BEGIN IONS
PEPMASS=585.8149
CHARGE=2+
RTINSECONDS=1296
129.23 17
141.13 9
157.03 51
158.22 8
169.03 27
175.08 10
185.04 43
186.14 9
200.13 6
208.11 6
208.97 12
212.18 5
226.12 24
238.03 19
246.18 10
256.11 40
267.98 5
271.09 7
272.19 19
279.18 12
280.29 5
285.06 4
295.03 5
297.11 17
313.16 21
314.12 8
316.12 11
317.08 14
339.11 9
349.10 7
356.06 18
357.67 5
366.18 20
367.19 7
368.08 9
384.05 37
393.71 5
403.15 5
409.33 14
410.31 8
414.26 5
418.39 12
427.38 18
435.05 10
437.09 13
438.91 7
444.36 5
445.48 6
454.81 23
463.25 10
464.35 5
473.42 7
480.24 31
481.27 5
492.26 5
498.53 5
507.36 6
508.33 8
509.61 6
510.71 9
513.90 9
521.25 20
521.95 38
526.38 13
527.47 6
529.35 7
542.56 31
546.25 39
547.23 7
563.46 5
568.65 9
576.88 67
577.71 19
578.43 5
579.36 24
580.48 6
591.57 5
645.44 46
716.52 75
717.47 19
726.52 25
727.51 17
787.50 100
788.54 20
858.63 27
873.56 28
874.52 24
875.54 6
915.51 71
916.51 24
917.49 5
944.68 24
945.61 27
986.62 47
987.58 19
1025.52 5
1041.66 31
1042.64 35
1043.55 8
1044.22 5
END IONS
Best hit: SPAGAAAVQTAAR
Reliability: 99%
Formula: C48H83N17O17
Mass error: -0.0 ppm
Share of listed intensity explained: 52%
Bond coverage: 12 of 12
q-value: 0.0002
Order not fixed by the main ion series: none
Explained peaks:
mz,ion
787.50,y8
716.52,y7
915.51,y10
576.88,precursor-H2O++
157.03,a2
986.62,y11
645.44,y6
185.04,b2
256.11,b3
546.25,y5
384.05,b5
542.56,y12++
858.63,y9
916.51,y10 isotope
313.16,b4
366.18,b5-H2O
788.54,y8 isotope
238.03,b3-H2O
717.47,y7 isotope
987.58,y11 isotope
317.08,y3
526.38,b7
418.39,y4
175.08,y1
246.18,y2
508.33,b7-H2O
529.35,y5-NH3
547.23,y5 isotope
367.19,b5-H2O isotope
527.47,b7 isotope
295.03,b4-H2O
285.06,a4

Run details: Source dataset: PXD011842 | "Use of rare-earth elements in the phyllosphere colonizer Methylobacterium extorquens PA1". The analysed material came from Methylorubrum extorquens PA1. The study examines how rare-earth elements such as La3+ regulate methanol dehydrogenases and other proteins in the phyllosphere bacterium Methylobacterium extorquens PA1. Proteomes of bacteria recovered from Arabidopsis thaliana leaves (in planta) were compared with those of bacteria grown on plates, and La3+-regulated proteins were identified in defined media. Proteins were cut into peptides with trypsin. Peptides were fragmented with HCD and the spectra were recorded on Orbitrap Fusion. The fragment scans are low resolution (about ±0.5 m/z).